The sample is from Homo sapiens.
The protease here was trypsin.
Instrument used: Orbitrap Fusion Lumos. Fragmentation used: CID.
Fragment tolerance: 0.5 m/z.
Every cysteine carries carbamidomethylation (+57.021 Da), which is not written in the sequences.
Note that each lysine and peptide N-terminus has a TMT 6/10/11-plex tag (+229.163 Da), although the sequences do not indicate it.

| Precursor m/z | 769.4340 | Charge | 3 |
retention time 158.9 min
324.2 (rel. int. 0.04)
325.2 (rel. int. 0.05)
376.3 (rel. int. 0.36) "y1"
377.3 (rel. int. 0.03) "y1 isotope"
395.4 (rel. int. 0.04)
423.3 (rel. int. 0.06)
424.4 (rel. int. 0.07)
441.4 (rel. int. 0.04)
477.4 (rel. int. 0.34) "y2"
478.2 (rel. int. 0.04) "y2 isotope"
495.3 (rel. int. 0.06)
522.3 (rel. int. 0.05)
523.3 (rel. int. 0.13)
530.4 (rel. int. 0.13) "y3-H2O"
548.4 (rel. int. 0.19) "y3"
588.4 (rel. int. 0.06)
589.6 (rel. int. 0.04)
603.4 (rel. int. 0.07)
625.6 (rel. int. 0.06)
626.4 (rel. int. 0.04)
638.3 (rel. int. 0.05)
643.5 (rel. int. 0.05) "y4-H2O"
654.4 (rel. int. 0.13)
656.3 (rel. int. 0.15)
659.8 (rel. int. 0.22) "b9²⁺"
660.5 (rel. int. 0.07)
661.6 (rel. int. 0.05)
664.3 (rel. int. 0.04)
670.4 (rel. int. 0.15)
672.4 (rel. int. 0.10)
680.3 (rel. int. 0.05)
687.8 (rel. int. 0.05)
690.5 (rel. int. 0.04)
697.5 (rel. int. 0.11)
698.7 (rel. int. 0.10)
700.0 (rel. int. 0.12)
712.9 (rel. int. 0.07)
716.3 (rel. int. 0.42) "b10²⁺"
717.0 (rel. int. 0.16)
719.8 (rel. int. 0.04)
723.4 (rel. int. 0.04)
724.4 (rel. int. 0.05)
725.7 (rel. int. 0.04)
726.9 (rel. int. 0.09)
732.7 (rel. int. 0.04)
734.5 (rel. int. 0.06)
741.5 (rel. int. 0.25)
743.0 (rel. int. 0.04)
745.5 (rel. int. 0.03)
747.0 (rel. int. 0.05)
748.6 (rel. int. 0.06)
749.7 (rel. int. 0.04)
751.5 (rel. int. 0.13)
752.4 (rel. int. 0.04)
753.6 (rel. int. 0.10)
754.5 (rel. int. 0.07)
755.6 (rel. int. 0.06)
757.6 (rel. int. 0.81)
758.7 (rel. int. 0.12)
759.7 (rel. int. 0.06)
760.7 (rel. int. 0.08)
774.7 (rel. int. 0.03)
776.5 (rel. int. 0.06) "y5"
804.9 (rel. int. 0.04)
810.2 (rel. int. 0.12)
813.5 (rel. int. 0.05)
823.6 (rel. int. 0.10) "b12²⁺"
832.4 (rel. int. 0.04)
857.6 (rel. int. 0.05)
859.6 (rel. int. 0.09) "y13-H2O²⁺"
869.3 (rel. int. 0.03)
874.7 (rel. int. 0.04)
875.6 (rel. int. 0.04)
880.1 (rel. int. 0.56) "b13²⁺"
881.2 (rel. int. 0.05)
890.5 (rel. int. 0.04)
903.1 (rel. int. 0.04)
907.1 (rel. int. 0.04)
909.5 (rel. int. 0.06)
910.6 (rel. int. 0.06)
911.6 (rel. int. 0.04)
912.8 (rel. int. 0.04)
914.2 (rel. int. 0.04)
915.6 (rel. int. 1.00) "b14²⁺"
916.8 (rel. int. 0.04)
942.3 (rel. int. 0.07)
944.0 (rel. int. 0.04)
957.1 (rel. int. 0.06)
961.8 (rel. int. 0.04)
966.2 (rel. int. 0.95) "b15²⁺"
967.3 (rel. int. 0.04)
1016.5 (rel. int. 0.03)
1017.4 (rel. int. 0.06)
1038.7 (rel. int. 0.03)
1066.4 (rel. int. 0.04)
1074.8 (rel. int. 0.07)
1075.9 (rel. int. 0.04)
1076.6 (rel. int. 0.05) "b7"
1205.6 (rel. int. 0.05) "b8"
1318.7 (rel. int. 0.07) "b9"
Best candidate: VLEDQFDEIIVDIATK (confidence 90%)
Share of listed intensity explained: 44%; Bond coverage: 9 of 15; Precursor neutral mass: 2305.280 Da; Residues whose order the peaks leave open: V1-D7